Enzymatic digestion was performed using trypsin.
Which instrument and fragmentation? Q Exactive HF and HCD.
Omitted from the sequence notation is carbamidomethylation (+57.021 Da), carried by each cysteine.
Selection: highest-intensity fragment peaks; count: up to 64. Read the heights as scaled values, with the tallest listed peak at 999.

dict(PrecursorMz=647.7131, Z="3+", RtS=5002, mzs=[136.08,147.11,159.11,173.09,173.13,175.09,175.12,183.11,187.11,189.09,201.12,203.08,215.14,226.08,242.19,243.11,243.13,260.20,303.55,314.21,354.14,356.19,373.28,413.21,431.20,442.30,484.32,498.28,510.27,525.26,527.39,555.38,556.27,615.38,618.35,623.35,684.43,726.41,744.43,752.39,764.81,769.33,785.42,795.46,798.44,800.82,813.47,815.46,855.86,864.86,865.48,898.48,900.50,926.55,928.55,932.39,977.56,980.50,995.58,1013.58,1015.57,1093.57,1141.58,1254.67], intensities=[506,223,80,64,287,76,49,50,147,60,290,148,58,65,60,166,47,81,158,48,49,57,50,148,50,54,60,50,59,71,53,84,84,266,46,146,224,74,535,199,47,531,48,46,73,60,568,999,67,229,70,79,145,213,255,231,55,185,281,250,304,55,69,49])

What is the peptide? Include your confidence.
KLSLLEELSLAENQLLK, 99%

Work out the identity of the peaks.
y1 147.11, y2 260.20, y3 373.28, y5 615.38, y6 744.43, y7 815.46, y8 928.55, y9 1015.57, b2 242.19, b4 442.30, b5 555.38, b6 684.43, b7 813.47, b8 926.55, b9 1013.58, y4-NH3 484.32, y6-H2O 726.41, y7-NH3 798.44, b7-H2O 795.46, b9-H2O 995.58, a5 527.39, int(LS-CO) 173.13, int(LS-H2O) 183.11, int(LS) 201.12, int(LE-CO) 215.14, int(NQ) 243.11, int(LE) 243.13, int(LSL) 314.21, int(NQL) 356.19

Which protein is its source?
Mimecan (OGN, P20774), residues 165 to 181.